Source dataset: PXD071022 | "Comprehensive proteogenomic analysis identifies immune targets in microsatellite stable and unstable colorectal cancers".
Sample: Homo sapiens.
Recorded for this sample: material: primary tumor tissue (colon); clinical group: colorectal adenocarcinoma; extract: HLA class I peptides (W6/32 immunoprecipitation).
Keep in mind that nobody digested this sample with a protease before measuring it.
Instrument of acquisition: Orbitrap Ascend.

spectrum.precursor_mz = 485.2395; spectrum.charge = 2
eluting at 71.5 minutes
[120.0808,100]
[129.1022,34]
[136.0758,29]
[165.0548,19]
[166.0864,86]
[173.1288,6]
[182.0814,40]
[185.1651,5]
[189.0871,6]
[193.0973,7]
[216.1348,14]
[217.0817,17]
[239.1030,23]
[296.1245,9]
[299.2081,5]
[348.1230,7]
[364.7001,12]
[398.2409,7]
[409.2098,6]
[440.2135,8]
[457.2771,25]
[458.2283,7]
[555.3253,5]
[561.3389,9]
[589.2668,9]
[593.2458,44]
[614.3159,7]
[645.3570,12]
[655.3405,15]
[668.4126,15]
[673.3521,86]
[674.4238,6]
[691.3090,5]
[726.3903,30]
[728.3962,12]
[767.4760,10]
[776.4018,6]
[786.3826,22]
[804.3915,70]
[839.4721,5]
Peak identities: 166.0864 [y1], 216.1348 [b2], 457.2771 [b5], 673.3521 [b7], 804.3915 [b8], 655.3405 [b7-18], 786.3826 [b8-18], 645.3570 [a7], 776.4018 [a8], 189.0871 [internal SE-28], 217.0817 [internal SE], 348.1230 [internal SEM], 120.0808 [immonium F]
Peptide: SKAGISEMF
Reliability: 99%
Chemical formula: C42H68N10O14S
Error: +0.8 ppm
Share of listed intensity explained: 55%
Bonds covered: 4 of 8
Measured neutral mass: 968.464 Da
Residues the ladder does not order: S1-K2, A3-I5, S6-E7
Likely interfering peptide: GKIYVIGGY, 2+, precursor 485.28. Ions: 182.0814 [y1], 239.1030 [y2], 296.1245 [y3], 299.2081 [b3], 409.2098 [y4], 561.3389 [b5], 674.4238 [b6]